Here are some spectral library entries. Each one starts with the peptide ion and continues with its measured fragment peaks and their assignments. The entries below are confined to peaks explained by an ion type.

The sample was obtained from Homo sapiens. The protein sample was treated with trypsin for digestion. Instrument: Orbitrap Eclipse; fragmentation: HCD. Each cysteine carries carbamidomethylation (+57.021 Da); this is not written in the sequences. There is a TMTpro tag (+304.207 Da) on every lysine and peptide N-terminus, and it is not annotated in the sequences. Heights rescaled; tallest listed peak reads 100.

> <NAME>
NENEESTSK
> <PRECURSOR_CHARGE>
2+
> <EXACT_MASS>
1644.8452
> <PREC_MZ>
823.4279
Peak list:
add_peak(305.214, 35) <intact tag>
add_peak(419.257, 55) <b1+>
add_peak(451.318, 38) <y1+>
add_peak(538.349, 68) <y2+>
add_peak(548.298, 42) <b2+>
add_peak(639.396, 60) <y3+>
add_peak(662.341, 46) <b3+>
add_peak(726.429, 76) <y4+>
add_peak(791.384, 85) <b4+>
add_peak(814.912, 60) <prec-NH3++>
add_peak(855.464, 34) <y5+>
add_peak(920.422, 100) <b5+>
add_peak(1108.503, 41) <b7+>
add_peak(1195.544, 34) <b8+>
Confidence: 99%

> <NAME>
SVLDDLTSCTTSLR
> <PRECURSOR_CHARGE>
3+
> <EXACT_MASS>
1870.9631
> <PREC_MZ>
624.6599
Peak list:
add_peak(175.118, 15) <y1+>
add_peak(201.122, 8) <internal-SL>
add_peak(215.138, 3) <internal-LT>
add_peak(229.117, 6) <internal-LD>
add_peak(231.060, 6) <internal-DD>
add_peak(288.202, 4) <y2+>
add_peak(305.213, 7) <intact tag>
add_peak(344.144, 9) <internal-LDD>
add_peak(375.234, 8) <y3+>
add_peak(392.245, 19) <b1+>
add_peak(463.318, 7) <a2+>
add_peak(473.303, 6) <b2-H2O+>
add_peak(476.281, 15) <y4+>
add_peak(491.313, 53) <b2+>
add_peak(577.328, 29) <y5+>
add_peak(604.397, 20) <b3+>
add_peak(719.423, 21) <b4+>
add_peak(737.358, 29) <y6+>
add_peak(806.379, 4) <y7-H2O+>
add_peak(816.436, 3) <b5-H2O+>
add_peak(824.390, 56) <y7+>
add_peak(834.450, 100) <b5+>
add_peak(907.427, 6) <y8-H2O+>
add_peak(925.437, 49) <y8+>
add_peak(947.533, 10) <b6+>
add_peak(1038.519, 4) <y9+>
add_peak(1268.573, 3) <y11+>
Confidence: 99%